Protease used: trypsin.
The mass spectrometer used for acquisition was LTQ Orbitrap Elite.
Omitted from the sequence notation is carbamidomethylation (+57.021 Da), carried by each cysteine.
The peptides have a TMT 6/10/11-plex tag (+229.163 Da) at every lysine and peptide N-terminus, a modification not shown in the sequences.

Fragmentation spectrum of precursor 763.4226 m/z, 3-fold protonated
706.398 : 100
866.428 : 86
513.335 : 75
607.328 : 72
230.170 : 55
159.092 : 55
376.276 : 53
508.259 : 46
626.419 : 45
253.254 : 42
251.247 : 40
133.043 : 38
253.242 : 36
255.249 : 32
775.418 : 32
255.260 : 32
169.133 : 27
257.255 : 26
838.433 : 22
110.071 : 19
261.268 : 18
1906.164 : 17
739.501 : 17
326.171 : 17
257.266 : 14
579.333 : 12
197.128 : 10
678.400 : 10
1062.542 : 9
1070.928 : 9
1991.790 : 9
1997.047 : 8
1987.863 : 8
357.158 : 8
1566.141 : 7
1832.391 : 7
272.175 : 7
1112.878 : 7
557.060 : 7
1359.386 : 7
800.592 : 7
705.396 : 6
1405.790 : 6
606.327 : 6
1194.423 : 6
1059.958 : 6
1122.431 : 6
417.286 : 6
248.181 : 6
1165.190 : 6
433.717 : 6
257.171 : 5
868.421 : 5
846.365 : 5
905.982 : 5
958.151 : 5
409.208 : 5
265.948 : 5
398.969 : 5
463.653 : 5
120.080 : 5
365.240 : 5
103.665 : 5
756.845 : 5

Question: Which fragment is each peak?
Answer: 376.276 = y1; 513.335 = y2; 257.171 = y2++; 626.419 = y3; 739.501 = y4; 508.259 = b2; 607.328 = b3; 706.398 = b4; 866.428 = b5; 1062.542 = b7; 365.240 = a1; 579.333 = a3; 678.400 = a4; 838.433 = a5; 169.133 = int PV-CO; 197.128 = int PV; 326.171 = int PVE; 357.158 = int VCP; 110.071 = H immonium; 133.043 = C(cam) immonium; 159.092 = W immonium; 230.170 = cleaved tag

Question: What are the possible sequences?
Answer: YDVVCPVETAWLLHK, 99%

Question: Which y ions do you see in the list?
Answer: y1, y2, y3 and y4.

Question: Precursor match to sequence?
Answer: The expected m/z is 763.4220, making the error +0.8 ppm.

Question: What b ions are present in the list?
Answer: b2, b3, b4, b5 and b7.

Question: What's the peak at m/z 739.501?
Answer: Ion: y4. m/z: 739.501. Corresponds to the last 4 residues (LLHK), charge 1+.